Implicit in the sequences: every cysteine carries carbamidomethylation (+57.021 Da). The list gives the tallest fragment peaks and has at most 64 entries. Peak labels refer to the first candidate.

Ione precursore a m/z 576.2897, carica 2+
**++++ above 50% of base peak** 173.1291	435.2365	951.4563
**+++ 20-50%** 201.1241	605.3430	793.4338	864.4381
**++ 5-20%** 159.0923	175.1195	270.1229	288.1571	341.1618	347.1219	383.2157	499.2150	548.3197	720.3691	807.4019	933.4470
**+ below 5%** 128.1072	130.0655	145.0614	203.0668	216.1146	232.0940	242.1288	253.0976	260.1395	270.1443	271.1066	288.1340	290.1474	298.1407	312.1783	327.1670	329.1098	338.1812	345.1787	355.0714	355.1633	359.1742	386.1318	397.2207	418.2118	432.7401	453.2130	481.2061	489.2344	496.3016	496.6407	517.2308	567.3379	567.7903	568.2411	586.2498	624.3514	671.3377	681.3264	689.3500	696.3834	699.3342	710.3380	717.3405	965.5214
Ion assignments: 175.1195 y1 +R, 338.1812 y2 +Y, 435.2365 y3 +P, 548.3197 y4 +I, 605.3430 y5 +G, 720.3691 y6 +D, 807.4019 y7 +S, 951.4563 y9 +SG, 201.1241 b2 +SL, 288.1571 b3 +S, 345.1787 b4 +G, 717.3405 b8, 418.2118 y3-NH3, 933.4470 y9-H2O, 270.1443 b3-H2O, 327.1670 b4-H2O, 586.2498 b7-H2O, 699.3342 b8-H2O, 173.1291 a2, 689.3500 a8, 145.0614 int(SG), 203.0668 int(SD), 232.0940 int(SGS), 347.1219 int(SGSD)
Peptide call: SLSGSDGIPYR
Chance of being right: 99%
Elemental formula: C49H78N14O18 | Theoretical neutral mass: 1150.5619 Da | Organism: Homo sapiens

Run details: In terms of species, the sample is from Homo sapiens. Fragment ions were generated by HCD.